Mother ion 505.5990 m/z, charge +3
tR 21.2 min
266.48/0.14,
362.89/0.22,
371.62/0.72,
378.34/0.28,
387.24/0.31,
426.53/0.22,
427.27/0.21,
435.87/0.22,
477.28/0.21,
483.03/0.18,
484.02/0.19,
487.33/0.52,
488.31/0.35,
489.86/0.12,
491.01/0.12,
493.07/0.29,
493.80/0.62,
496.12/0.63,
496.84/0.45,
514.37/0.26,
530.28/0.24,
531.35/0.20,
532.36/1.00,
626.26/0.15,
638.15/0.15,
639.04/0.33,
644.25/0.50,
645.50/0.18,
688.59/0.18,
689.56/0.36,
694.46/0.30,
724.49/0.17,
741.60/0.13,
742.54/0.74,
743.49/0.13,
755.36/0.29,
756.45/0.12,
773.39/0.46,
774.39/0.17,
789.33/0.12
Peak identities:
532.36  y4
645.50  y5
742.54  y6
371.62  y6++
639.04  y10++
689.56  y11++
530.28  b4
644.25  b5
773.39  b6
387.24  b6++
435.87  b7++
514.37  y4-H2O
626.26  b5-H2O
755.36  b6-H2O
378.34  b6-H2O++
743.49  y6 13C
756.45  b6-H2O 13C
774.39  b6 13C
Interpretation: HTYQNEPLPNR(+10)K(+8) - 0.99
Molecular formula: C53[13C]12H101N15[15N]6O20
Error: -0.3 ppm
Bonds covered: 7 of 11
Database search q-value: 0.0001
Taxon: Staphylococcus aureus
Measured neutral mass: 1513.775 Da

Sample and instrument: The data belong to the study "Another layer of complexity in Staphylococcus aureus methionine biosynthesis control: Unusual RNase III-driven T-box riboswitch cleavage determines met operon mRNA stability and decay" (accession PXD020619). Derived from Staphylococcus aureus subsp. aureus str. Newman. Proteolytic enzyme: trypsin. Fragmentation mode: CID. Expect fragment mass errors of up to 0.5 m/z.